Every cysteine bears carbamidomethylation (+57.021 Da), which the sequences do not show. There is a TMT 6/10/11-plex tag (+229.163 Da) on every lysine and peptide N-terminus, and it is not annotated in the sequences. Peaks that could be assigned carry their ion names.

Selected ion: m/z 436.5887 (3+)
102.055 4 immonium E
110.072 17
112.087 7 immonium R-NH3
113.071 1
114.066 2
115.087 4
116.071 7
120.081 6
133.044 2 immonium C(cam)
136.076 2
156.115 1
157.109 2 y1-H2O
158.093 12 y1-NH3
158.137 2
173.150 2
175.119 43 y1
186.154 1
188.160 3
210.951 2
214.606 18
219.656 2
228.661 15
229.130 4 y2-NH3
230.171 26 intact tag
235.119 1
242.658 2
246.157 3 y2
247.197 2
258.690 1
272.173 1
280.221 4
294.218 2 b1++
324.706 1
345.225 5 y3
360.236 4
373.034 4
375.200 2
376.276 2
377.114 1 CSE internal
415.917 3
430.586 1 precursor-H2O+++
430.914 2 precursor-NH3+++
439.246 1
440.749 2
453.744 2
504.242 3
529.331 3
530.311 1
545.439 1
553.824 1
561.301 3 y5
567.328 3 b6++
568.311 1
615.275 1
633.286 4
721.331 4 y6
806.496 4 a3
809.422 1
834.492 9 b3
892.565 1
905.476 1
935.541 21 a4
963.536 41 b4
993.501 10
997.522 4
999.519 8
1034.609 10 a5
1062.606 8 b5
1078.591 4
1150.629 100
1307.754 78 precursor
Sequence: KCSEVAR, 99%
PTMs: only the fixed ones | Elemental formula: C49[13C]8H100N14[15N]2O16S | Calculated monoisotopic mass: 1306.7433 Da | Mass error: +0.7 ppm | Cleavages seen: 6 of 6 | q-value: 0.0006 | Observed mass: 1306.744 Da

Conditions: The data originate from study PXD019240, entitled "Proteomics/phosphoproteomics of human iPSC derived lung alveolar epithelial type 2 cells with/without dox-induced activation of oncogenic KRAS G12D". Organism: Homo sapiens. Recorded for this sample: strain: iPSC line with NKX2-1 GFP and SFTPC tdTomato reporters; material: iPSC-derived alveolar epithelial type 2 cells; genotype: doxycycline-inducible KRAS G12D in AAVS1; extract: whole proteome; tmt mix: doxycycline vs vehicle. Protease: trypsin. Which instrument? Q Exactive HF-X. The software merged each recognised isotope cluster into one peak at charge 1.